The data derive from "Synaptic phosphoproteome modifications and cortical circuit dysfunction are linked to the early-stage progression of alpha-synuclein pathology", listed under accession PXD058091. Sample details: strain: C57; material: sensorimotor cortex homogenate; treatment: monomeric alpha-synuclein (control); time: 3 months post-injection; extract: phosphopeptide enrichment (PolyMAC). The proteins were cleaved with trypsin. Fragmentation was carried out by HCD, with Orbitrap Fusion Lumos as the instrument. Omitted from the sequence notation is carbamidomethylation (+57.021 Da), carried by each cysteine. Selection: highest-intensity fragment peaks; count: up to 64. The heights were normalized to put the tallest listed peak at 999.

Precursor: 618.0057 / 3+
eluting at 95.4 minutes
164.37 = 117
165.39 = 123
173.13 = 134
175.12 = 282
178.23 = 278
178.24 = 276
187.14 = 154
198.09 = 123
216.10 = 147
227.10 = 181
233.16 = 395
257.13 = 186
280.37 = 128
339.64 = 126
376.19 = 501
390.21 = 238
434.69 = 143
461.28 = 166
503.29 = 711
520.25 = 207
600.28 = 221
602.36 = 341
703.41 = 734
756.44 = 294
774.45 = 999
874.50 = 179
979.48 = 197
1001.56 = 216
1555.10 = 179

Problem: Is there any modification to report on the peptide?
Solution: None to report.

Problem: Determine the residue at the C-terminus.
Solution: R (arginine).

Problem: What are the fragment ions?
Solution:
- 175.12: y(1)+ +R
- 390.21: y(3)+ +QS
- 503.29: y(4)+ +I
- 602.36: y(5)+ +V
- 703.41: y(6)+ +T
- 774.45: y(7)+ +A
- 376.19: b(3)+ +LFD
- 979.48: b(8)+
- 756.44: y(7)-H2O+
- 233.16: a(2)+
- 198.09: int(SQ-H2O)
- 216.10: int(SQ)
- 257.13: int(QQ)

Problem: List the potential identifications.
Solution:
1. LFDIFSQQVATVIQSR 99%

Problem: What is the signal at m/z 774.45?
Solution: m/z 774.45 is due to y(7)+, that is, the last 7 residues (ATVIQSR), charge 1+.

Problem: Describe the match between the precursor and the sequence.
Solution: A theoretical m/z of 618.0036 puts the error at +3.4 ppm.